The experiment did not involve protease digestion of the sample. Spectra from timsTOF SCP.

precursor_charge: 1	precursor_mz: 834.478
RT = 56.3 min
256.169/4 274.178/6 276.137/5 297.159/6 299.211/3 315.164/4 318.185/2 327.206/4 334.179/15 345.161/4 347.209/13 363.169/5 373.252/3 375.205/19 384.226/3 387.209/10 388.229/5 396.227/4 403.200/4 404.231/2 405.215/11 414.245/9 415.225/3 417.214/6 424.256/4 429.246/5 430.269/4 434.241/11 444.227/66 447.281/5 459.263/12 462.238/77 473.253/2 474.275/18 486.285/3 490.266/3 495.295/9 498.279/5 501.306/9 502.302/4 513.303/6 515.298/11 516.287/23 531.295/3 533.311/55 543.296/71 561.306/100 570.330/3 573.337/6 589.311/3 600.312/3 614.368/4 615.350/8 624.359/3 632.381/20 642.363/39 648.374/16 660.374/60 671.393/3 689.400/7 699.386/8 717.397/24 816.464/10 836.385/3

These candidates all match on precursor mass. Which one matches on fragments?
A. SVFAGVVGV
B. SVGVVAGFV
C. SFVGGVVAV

Choose A, SVFAGVVGV.

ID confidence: 99%
Identified fragments: y3-H2O = 256.169, y3 = 274.178, FAG internal = 276.137, VFA internal = 318.185, AGVV internal = 327.206, b3 = 334.179, VFAG internal = 375.205, b4-H2O = 387.209, b4 = 405.215, y5 = 430.269, a5 = 434.241, b5-H2O = 444.227, b5 = 462.238, y6 = 501.306, y6 13C = 502.302, a6 = 533.311, b6-H2O = 543.296, b6 = 561.306, a7 = 632.381, b7-H2O = 642.363, y7 = 648.374, b7 = 660.374, a8 = 689.400, b8-H2O = 699.386, b8 = 717.397, p-H2O = 816.464